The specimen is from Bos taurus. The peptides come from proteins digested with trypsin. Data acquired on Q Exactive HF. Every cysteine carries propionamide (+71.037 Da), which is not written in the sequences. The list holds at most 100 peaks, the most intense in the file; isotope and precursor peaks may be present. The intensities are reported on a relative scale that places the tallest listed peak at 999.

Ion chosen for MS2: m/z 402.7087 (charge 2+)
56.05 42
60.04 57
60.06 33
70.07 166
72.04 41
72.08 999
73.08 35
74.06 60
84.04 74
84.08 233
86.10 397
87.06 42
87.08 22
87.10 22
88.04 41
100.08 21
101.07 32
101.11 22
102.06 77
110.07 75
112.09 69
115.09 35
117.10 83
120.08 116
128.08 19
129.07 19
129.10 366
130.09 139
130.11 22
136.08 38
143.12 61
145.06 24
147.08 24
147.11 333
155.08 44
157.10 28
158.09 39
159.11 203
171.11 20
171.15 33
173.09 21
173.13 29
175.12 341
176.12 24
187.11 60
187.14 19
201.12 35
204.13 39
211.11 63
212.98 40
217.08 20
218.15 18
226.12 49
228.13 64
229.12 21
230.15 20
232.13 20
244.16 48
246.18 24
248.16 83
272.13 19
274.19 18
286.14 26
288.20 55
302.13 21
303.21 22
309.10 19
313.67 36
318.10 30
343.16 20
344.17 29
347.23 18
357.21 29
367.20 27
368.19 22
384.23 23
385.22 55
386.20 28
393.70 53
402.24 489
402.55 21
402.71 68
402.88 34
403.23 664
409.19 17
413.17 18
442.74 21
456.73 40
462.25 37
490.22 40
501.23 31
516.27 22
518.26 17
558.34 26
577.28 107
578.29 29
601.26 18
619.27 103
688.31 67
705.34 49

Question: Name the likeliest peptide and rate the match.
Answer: VQDDVTK
Chance of being right: 99%

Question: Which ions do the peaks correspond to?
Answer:
| m/z | ion |
|---|---|
| 72.08 | Imm-V |
| 129.10 | y1-H2O |
| 147.11 | y1 |
| 84.08 | Imm-K-NH3 |
| 130.09 | y1-NH3 |
| 577.28 | y5 |
| 248.16 | y2 |
| 84.04 | Imm-Q-NH3 |
| 402.71 | precursor++ |
| 688.31 | y6-NH3 |
| 228.13 | b2 |
| 211.11 | b2-NH3 |
| 74.06 | Imm-T |
| 705.34 | y6 |
| 88.04 | Imm-D |
| 462.25 | y4 |
| 73.08 | Imm-V isotope |
| 101.07 | Imm-Q |
| 344.17 | y6-H2O++ |
| 578.29 | y5 isotope |
| 130.11 | y1-H2O isotope |
| 101.11 | Imm-K |
| 230.15 | y2-H2O |
| 343.16 | b3 |
| 347.23 | y3 |